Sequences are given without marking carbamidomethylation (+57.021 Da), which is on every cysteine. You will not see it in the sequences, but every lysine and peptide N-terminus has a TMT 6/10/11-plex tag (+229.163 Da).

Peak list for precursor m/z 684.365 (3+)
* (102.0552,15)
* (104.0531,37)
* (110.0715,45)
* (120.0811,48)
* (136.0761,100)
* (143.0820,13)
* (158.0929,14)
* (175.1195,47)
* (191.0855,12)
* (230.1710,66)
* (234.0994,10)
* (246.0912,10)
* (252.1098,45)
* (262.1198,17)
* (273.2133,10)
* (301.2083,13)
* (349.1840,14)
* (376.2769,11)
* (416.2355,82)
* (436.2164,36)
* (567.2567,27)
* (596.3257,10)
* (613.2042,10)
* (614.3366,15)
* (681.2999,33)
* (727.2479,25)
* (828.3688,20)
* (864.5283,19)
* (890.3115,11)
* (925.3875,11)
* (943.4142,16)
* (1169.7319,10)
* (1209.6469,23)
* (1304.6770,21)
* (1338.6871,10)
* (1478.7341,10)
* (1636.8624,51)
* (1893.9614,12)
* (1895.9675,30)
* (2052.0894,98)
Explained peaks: 102.0552 = imm(E), 120.0811 = imm(F), 158.0929 = y1-17, 175.1195 = y1, 230.1710 = cleaved tag, 273.2133 = a1, 301.2083 = b1, 416.2355 = b2, 596.3257 = b4-18, 614.3366 = b4, 864.5283 = y5, 1209.6469 = y8, 1338.6871 = y9
Best match: ADPTVESEEAFKNR [firm, 99%]
Modified residues: only the fixed ones
Elemental formula: C83[13C]8H145N21[15N]2O30
Intensity explained: 34%
Backbone bonds with an ion: 7 of 13
Source protein: Mortality factor 4-like protein 2 (MORF4L2, Q15014)
Residues the ladder does not order: P3-T4, S7-E9, A10-N13

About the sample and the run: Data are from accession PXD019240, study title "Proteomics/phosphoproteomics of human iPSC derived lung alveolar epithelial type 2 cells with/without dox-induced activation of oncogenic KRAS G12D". This one is from Homo sapiens. Conditions of this sample: strain: iPSC line with NKX2-1 GFP and SFTPC tdTomato reporters; material: iPSC-derived alveolar epithelial type 2 cells; genotype: doxycycline-inducible KRAS G12D in AAVS1; extract: whole proteome; tmt mix: doxycycline vs vehicle. Enzymatic digestion was performed using trypsin. The mass spectrometer used for acquisition was Q Exactive HF-X. Multiply charged fragments may be listed at their singly charged m/z, since the data were charge-deconvoluted.